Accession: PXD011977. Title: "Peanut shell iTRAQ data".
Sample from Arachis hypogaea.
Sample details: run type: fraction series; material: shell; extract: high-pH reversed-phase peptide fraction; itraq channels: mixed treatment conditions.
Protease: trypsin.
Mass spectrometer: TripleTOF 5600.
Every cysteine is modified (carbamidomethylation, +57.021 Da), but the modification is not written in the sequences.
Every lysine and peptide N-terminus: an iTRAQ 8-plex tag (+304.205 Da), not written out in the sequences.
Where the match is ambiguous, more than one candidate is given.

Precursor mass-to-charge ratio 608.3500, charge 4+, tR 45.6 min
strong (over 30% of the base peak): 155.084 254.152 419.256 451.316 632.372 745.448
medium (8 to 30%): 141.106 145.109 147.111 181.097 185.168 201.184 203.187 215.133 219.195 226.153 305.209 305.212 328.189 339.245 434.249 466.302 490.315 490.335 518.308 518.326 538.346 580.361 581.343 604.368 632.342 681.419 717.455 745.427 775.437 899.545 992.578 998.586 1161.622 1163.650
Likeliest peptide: NVNLPGVIVDLPTLTEK - 99%
Modified residues: only the fixed ones
Calculated monoisotopic mass: 2429.4355 Da
Error: -26.5 ppm
Backbone bonds with an ion: 9 of 16
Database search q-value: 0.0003
From protein: Pyruvate kinase (Ahy_A04g020321, A0A445DHF2)
Protein's organism: Arachis hypogaea
Precursor neutral mass: 2429.371 Da
Marked peaks: 451.316 y1 +K | 580.361 y2 +E | 681.419 y3 +T | 992.578 y6 +PTL | 419.256 b1 +N | 518.326 b2 +V | 632.372 b3 +N | 745.448 b4 +L | 998.586 b7 +PGV | 490.335 a2 | 604.368 a3 | 717.455 a4 | 254.152 int PGV | 328.189 int IVD | 466.302 int PGVIV | 305.212 intact tag